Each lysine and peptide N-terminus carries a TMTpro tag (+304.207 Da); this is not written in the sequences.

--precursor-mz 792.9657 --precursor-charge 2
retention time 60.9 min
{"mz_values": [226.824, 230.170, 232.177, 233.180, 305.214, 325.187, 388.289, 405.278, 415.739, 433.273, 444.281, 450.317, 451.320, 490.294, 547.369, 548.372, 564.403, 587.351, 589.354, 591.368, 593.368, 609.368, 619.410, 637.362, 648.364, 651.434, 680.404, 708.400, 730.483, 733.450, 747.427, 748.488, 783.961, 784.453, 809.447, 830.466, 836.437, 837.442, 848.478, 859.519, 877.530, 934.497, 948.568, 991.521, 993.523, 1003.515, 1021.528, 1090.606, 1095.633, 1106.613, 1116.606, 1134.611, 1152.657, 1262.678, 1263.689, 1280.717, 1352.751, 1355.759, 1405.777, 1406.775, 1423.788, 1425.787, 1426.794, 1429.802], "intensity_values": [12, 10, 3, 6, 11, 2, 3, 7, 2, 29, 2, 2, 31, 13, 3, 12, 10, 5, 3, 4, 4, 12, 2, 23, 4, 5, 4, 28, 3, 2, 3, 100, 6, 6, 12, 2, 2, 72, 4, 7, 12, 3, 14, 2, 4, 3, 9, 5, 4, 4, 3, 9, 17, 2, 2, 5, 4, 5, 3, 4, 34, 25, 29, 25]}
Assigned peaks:
cleaved tag 305.214
a1 405.278
b1 433.273
y1 451.320
b2 490.294
y2 564.403
a3 609.368
b3 637.362
y3 651.434
a4 680.404
b4 708.400
y4-H2O 730.483
y4 748.488
p-H2O++ 783.961
p-NH3++ 784.453
a5 809.447
b5 837.442
y5-H2O 859.519
y5 877.530
b6 934.497
y6 948.568
b7-H2O 1003.515
b7 1021.528
y7 1095.633
a8 1106.613
b8-H2O 1116.606
b8 1134.611
y8 1152.657
Putative peptide: QGFAEPSLK, probability 0.99
Modifications: only the fixed ones
Calculated mass: 1583.9168 Da
Mass error: +0.0 ppm
Observed mass: 1583.917 Da

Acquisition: Proteins were digested with trypsin. Instrument = Orbitrap Fusion Lumos.